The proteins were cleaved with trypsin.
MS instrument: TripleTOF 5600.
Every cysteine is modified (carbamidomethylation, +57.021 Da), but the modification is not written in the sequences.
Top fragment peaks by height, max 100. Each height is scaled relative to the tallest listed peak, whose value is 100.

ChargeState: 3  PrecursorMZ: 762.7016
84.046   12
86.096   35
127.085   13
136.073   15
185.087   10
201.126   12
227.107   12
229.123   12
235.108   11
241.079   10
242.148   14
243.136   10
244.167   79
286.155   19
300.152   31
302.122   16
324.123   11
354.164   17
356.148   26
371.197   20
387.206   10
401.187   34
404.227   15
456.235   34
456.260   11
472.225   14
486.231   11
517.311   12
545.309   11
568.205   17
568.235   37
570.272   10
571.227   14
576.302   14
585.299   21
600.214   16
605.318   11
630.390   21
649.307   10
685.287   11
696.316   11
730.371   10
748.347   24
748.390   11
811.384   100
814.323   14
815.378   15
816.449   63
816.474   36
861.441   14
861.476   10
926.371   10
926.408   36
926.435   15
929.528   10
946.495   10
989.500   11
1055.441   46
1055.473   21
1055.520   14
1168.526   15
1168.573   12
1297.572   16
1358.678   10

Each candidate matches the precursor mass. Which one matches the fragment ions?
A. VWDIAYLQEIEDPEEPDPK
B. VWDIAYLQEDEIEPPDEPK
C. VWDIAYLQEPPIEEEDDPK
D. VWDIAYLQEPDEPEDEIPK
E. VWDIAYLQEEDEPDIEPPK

Answer: A (VWDIAYLQEIEDPEEPDPK). A count of matched b and y ions gives 11 for A, 9 for B, 8 for C, 9 for D and 8 for E.

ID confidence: 0.99
What each peak is: 811.384 y7, 244.167 y2, 1055.441 y9, 926.408 y8, 86.096 imm L/I, 401.187 b3, 456.235 y4, 300.152 internal DIA, 585.299 b5, 286.155 b2, 1297.572 y11, 136.073 imm Y, 1168.526 y10, 861.441 b7, 486.231 internal WDIA, 696.316 y6-H2O, 989.500 b8